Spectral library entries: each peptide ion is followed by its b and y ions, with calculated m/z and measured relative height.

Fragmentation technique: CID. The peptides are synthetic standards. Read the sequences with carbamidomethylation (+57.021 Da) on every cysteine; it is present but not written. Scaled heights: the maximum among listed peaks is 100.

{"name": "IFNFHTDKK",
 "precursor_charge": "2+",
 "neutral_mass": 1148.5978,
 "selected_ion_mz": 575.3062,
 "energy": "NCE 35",
 "Mz": [261.160, 275.208, 314.674, 330.169, 375.203, 390.235, 438.206, 445.230, 491.282, 502.253, 518.764, 522.271, 628.341, 659.330, 760.378, 775.410, 875.405, 889.453, 1003.500, 1036.521],
 "i": [9, 37, 1, 1, 8, 2, 1, 17, 11, 4, 36, 3, 17, 11, 7, 17, 100, 43, 27, 3],
 "assignment": ["b2", "y2", "y5^2", "b5^2", "b3", "y3", "b7^2", "y7^2", "y4", "b8^2", "y8^2", "b4", "y5", "b5", "b6", "y6", "b7", "y7", "b8", "y8"]}

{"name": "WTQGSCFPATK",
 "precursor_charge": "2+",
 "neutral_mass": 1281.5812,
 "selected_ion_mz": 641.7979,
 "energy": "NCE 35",
 "Mz": [248.160, 282.163, 288.134, 319.198, 362.178, 405.694, 416.193, 416.250, 434.205, 473.214, 498.234, 548.758, 560.246, 563.319, 720.277, 723.349, 810.381, 867.345, 867.403, 964.398, 995.461, 1035.435, 1096.509, 1136.483],
 "i": [6, 1, 16, 4, 1, 2, 83, 83, 1, 6, 56, 16, 6, 26, 4, 23, 21, 100, 100, 1, 71, 4, 13, 11],
 "assignment": ["y2", "y5^2", "b2", "y3", "y6^2", "y7^2", "b3", "y4", "y8^2", "b4", "y9^2", "y10^2", "b5", "y5", "b6", "y6", "y7", "b7", "y8", "b8", "y9", "b9", "y10", "b10"]}

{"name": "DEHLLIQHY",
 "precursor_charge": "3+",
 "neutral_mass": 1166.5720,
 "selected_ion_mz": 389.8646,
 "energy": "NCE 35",
 "Mz": [182.081, 224.103, 245.077, 248.114, 280.645, 304.656, 319.140, 337.187, 361.198, 382.136, 425.227, 447.199, 462.259, 493.756, 495.220, 560.283, 608.304, 673.367, 721.388, 786.451, 849.446],
 "i": [28, 7, 7, 4, 58, 39, 20, 6, 70, 7, 2, 96, 41, 16, 25, 100, 88, 2, 2, 1, 1],
 "assignment": ["y1", "y3^2", "b2", "b4^2", "y4^2", "b5^2", "y2", "y5^2", "b6^2", "b3", "b7^2", "y3", "y7^2", "b8^2", "b4", "y4", "b5", "y5", "b6", "y6", "b7"]}

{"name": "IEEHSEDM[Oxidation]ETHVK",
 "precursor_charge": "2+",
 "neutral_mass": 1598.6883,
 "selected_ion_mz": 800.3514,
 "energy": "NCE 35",
 "Mz": [243.134, 246.181, 372.177, 383.240, 438.200, 484.288, 494.190, 509.235, 546.237, 596.267, 609.235, 613.330, 614.767, 677.764, 679.288, 725.310, 727.299, 743.809, 760.366, 840.337, 875.393, 987.372, 1004.435, 1091.467, 1116.415, 1217.463, 1228.526, 1354.522, 1357.569, 1453.590],
 "i": [2, 7, 1, 12, 1, 32, 1, 33, 1, 23, 1, 9, 79, 85, 100, 29, 80, 19, 71, 60, 33, 11, 38, 88, 20, 11, 12, 11, 6, 2],
 "assignment": ["b2", "y2", "b3", "y3", "y7^2", "y4", "b8^2", "b4", "y9^2", "b5", "b10^2", "y5", "y10^2", "b11^2", "y11^2", "b6", "b12^2", "y12^2", "y6", "b7", "y7", "b8", "y8", "y9", "b9", "b10", "y10", "b11", "y11", "b12"]}

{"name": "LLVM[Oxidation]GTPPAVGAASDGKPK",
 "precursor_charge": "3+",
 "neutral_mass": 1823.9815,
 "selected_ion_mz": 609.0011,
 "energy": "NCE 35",
 "Mz": [215.145, 227.175, 244.166, 316.174, 326.244, 351.693, 372.261, 387.211, 415.722, 429.282, 465.256, 473.279, 500.775, 530.301, 544.309, 549.301, 597.828, 631.341, 631.348, 648.351, 676.862, 702.378, 728.401, 750.380, 773.415, 791.419, 799.914, 825.454, 830.437, 839.945, 896.491, 929.505, 995.559, 1000.542, 1052.581, 1097.595, 1123.618, 1194.648, 1194.655, 1352.717, 1453.736],
 "i": [1, 18, 3, 1, 7, 1, 1, 2, 5, 5, 3, 9, 10, 6, 6, 3, 44, 14, 14, 9, 68, 7, 2, 100, 4, 10, 72, 1, 8, 2, 4, 2, 3, 1, 1, 1, 1, 2, 2, 1, 1],
 "assignment": ["y4^2", "b2", "y2", "y6^2", "b3", "y7^2", "y3", "y8^2", "y9^2", "y4", "y10^2", "b4", "y11^2", "b5", "y5", "y12^2", "y13^2", "y6", "b6", "y14^2", "y15^2", "y7", "b7", "y16^2", "y8", "b17^2", "y17^2", "b8", "y9", "b18^2", "b9", "y10", "b10", "y11", "b11", "y12", "b12", "y13", "b13", "y15", "b16"]}

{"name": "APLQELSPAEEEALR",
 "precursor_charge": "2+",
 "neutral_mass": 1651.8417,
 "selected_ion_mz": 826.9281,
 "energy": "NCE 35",
 "Mz": [282.181, 288.203, 359.240, 409.206, 410.240, 457.733, 488.283, 501.249, 539.282, 557.791, 617.325, 622.312, 652.366, 686.341, 739.398, 742.883, 746.368, 791.410, 817.405, 836.451, 907.488, 914.458, 1001.490, 1036.531, 1114.574, 1165.573, 1243.616, 1294.616, 1365.653, 1371.675, 1478.737, 1484.759, 1581.812],
 "i": [1, 1, 3, 1, 6, 2, 4, 1, 10, 1, 9, 1, 19, 2, 16, 4, 5, 13, 24, 1, 1, 100, 89, 4, 40, 3, 27, 3, 1, 10, 3, 4, 1],
 "assignment": ["b3", "y2", "y3", "y7^2", "b4", "y8^2", "y4", "y9^2", "b5", "y10^2", "y5", "y11^2", "b6", "y12^2", "b7", "y13^2", "y6", "y14^2", "y7", "b8", "b9", "y8", "y9", "b10", "y10", "b11", "y11", "b12", "b13", "y12", "b14", "y13", "y14"]}

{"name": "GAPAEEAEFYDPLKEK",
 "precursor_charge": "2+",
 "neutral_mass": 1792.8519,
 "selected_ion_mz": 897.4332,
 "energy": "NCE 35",
 "Mz": [276.155, 297.156, 404.250, 426.198, 517.334, 520.277, 555.241, 584.798, 614.387, 620.316, 626.278, 684.838, 729.414, 749.359, 755.321, 784.878, 824.380, 833.404, 868.923, 902.389, 1039.546, 1065.452, 1168.589, 1180.479, 1239.626, 1277.532, 1368.668, 1390.616, 1497.711, 1518.711, 1568.748, 1647.754, 1665.801],
 "i": [2, 1, 5, 3, 1, 1, 4, 1, 100, 1, 5, 2, 18, 3, 10, 1, 5, 64, 1, 7, 30, 11, 21, 31, 22, 1, 14, 6, 5, 4, 3, 4, 2],
 "assignment": ["y2", "b4", "y3", "b5", "y4", "y8^2", "b6", "y9^2", "y5", "y10^2", "b7", "y11^2", "y6", "y12^2", "b8", "y13^2", "b15^2", "y14^2", "y15^2", "b9", "y8", "b10", "y9", "b11", "y10", "b12", "y11", "b13", "y12", "b14", "y13", "b15", "y14"]}

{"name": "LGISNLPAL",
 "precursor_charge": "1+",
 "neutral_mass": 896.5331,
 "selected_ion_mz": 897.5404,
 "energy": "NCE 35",
 "Mz": [284.197, 300.192, 413.276, 485.272, 527.319, 598.356, 614.351, 695.409, 727.435, 766.446, 784.456],
 "i": [1, 10, 5, 14, 2, 100, 5, 5, 4, 32, 7],
 "assignment": ["b3", "y3", "y4", "b5", "y5", "b6", "y6", "b7", "y7", "b8", "y8"]}

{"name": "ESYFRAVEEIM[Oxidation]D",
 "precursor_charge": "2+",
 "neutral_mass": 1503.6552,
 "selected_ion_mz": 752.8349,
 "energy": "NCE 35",
 "Mz": [217.082, 281.080, 380.145, 394.164, 427.214, 523.207, 527.214, 556.256, 563.266, 612.798, 652.249, 683.315, 686.316, 688.314, 822.355, 853.420, 978.456, 982.463, 1111.505, 1125.525, 1224.589, 1288.588],
 "i": [2, 43, 1, 29, 1, 16, 3, 7, 4, 12, 61, 16, 100, 8, 8, 63, 5, 51, 46, 8, 89, 1],
 "assignment": ["b2", "y2", "b3", "y3", "b7^2", "y4", "b4", "b9^2", "y9^2", "b10^2", "y5", "b5", "b11^2", "y11^2", "y7", "b7", "y8", "b8", "b9", "y9", "b10", "y10"]}

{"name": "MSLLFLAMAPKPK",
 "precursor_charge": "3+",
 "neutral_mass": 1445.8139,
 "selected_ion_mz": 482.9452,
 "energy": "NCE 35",
 "Mz": [147.113, 219.080, 235.160, 244.166, 270.679, 332.164, 336.199, 371.718, 372.261, 428.260, 445.248, 469.313, 501.794, 540.350, 558.336, 592.316, 602.335, 614.878, 658.394, 671.391, 705.400, 742.428, 776.438, 855.512, 907.478, 978.515, 1002.581, 1075.568, 1203.663],
 "i": [1, 7, 1, 2, 2, 3, 4, 4, 4, 4, 7, 15, 17, 6, 13, 2, 2, 33, 100, 6, 3, 4, 4, 1, 3, 1, 1, 1, 1],
 "assignment": ["y1", "b2", "y4^2", "y2", "y5^2", "b3", "y6^2", "y7^2", "y3", "y8^2", "b4", "y4", "y9^2", "y5", "y10^2", "b5", "b11^2", "y11^2", "y12^2", "y6", "b6", "y7", "b7", "y8", "b8", "b9", "y9", "b10", "b11"]}